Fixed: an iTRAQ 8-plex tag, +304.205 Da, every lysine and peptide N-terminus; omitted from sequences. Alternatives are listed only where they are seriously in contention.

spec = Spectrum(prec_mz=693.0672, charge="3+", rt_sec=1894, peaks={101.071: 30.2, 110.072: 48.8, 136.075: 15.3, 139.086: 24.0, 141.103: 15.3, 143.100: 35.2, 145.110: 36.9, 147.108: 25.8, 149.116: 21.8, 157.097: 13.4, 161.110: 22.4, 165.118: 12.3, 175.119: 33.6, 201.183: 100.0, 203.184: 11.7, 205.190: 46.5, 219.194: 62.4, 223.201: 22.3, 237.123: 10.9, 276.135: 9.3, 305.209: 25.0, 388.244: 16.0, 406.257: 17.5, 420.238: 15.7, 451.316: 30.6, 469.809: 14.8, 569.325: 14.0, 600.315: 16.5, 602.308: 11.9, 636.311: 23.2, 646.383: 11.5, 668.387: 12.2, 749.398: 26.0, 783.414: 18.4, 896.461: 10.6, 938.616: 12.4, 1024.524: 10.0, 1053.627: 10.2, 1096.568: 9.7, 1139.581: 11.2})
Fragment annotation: 175.12: y1; 938.62: y5; 469.81: y5(2+); 1053.63: y6; 406.26: b1; 569.33: b2; 668.39: b3; 783.41: b4; 1139.58: b7; 101.07: Imm-Q; 136.08: Imm-Y; 305.21: intact tag
Call: TYVDQLDAFLKR
Assignment confidence: very high
Runners-up: none found
Formula: C81[13C]14H153N23[15N]2O26
Mass error: -1.5 ppm
Matched intensity: 23%
Bonds covered: 7 of 11
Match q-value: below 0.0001
Precursor neutral mass: 2076.180 Da

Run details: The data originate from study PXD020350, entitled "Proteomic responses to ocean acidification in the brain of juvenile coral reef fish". Sample origin: Acanthochromis polyacanthus. Conditions of this sample: material: whole brain; time: juvenile, 5 weeks old; extract: protein, tryptic peptides, SCX fractionated; mixed channels: control and elevated CO2 (short-term, long-term, inter-generational) for sensitive and tolerant parental phenotypes. The proteins underwent trypsin digestion. Recorded on Q Exactive HF.